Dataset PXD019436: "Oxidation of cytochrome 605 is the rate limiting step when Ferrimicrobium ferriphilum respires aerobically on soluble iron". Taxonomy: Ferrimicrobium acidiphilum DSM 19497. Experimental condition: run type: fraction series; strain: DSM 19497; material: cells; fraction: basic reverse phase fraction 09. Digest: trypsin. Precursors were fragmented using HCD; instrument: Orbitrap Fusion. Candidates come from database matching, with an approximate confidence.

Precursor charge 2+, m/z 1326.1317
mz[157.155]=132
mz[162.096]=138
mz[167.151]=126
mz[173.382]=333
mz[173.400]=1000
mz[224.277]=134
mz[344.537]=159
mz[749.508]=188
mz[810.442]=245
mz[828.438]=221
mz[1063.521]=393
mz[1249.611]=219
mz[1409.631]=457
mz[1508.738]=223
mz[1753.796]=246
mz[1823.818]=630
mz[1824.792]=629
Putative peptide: VTVEQASIADEVC(cam)SVLM(ox)GDDVELR
P(correct): 0.60
Precursor neutral mass: 2650.249 Da
Peaks accounted for: y16 1823.818, y12 1409.631, y9 1063.521, b8-H2O 810.442, y13 1508.738, b8 828.438, y11 1249.611